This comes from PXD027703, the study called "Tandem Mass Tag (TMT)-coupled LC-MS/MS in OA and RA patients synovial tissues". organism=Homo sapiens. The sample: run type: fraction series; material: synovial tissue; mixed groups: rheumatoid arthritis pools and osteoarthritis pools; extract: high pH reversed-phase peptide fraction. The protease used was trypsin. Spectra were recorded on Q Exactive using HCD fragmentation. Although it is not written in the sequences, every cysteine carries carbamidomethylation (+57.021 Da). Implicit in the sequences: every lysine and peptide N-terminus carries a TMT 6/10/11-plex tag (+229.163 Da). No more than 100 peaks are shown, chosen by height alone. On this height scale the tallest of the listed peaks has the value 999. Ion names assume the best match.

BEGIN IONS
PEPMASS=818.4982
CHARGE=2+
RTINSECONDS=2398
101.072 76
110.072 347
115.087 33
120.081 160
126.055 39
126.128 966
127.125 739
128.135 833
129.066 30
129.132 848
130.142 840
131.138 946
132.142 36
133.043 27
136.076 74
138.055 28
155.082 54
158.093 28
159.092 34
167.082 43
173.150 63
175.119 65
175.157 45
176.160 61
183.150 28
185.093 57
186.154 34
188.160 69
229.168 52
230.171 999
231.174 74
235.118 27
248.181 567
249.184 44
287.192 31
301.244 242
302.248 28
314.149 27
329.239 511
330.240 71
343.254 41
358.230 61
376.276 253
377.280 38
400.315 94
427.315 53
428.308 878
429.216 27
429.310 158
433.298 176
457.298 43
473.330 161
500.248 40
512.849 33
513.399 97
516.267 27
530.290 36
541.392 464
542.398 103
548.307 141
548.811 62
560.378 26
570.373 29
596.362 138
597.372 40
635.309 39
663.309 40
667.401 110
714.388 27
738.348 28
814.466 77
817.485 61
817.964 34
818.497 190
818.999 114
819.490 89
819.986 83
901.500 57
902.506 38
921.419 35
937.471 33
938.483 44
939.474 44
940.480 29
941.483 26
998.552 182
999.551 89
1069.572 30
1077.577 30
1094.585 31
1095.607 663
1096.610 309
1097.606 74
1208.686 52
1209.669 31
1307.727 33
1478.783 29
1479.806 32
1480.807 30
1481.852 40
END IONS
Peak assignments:
intact tag 230.17
reporter 126.13
reporter 131.14
b2 428.31
reporter 129.13
reporter 130.14
reporter 128.14
reporter 127.13
y8 1095.61
b1 329.24
b3 541.39
y8 M+1 1096.61
y1 376.28
a1 301.24
p^2 818.50
y7 998.55
y2 433.30
imm F 120.08
b2 M+1 429.31
y8^2 548.31
y3 596.36
p^2 M+1 819.00
y4 667.40
b3 M+1 542.40
a3 513.40
a2 400.32
y7 M+1 999.55
y5 814.47
intact tag M+1 231.17
y8 M+2 1097.61
imm Y 136.08
b1 M+1 330.24
y8^2 M+1 548.81
y6 901.50
int(PS) 185.09
y9 1208.69
int(PS-18) 167.08
int(PPSFA) 500.25
y1 M+1 377.28
y6 M+1 902.51
reporter M+1 132.14
a1 M+1 302.25
int(PPSF) 429.22
Call: VVIPPSFAYGK
Conf.: very high, 99%
Modified residues: only the fixed ones | Molecular formula: C74[13C]8H128N14[15N]2O18 | Calculated mass: 1634.9802 Da | Precursor mass error: +1.0 ppm | Matched intensity: 79% | Backbone bonds with an ion: 10 of 10 | Organism: Homo sapiens | Neutral mass: 1634.982 Da | Residues whose order the peaks leave open: none